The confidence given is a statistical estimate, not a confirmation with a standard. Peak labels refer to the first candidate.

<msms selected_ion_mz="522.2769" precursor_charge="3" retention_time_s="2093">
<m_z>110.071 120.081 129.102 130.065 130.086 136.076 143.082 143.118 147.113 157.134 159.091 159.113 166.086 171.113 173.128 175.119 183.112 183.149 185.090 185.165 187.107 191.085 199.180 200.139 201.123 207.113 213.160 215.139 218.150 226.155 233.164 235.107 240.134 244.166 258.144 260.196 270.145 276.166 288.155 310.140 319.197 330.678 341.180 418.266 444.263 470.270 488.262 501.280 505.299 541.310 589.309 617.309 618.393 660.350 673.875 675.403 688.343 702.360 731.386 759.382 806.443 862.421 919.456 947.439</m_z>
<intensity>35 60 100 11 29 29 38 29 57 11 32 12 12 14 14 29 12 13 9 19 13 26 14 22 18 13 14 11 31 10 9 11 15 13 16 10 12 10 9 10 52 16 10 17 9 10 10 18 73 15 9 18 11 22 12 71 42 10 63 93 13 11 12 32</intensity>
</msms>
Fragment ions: [(147.113, "y1 +K"), (218.150, "y2 +A"), (319.197, "y3 +T"), (418.266, "y4 +V"), (505.299, "y5 +S"), (675.403, "y7 +GI"), (806.443, "y8 +M"), (673.875, "y13++"), (488.262, "b4"), (617.309, "b5 +E"), (688.343, "b6 +A"), (759.382, "b7 +A"), (947.439, "b9 +MG"), (129.102, "y1-H2O"), (130.086, "y1-NH3"), (200.139, "y2-H2O"), (201.123, "y2-NH3"), (191.085, "a2"), (589.309, "a5"), (660.350, "a6"), (731.386, "a7"), (143.082, "AA internal"), (143.118, "GI-CO internal"), (159.113, "SV-CO internal"), (171.113, "GI internal"), (187.107, "SV internal"), (240.134, "GIS-H2O internal"), (258.144, "GIS internal"), (270.145, "SVT-H2O internal"), (288.155, "SVT internal"), (470.270, "LREA internal")]
ID: SMLREAAMGISVTAK
Match confidence: 99%
Modified residues: none | Molecular formula: C65H117N19O21S2 | Calculated monoisotopic mass: 1563.8113 Da | Mass error: -1.5 ppm | Intensity explained: 65% | Backbone bonds with an ion: 12 of 14 | Stretches of unproven order: S1-M2, L3-R4

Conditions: Experimental condition: run type: standard. Which fragmentation method? HCD. The peptides are synthetic standards.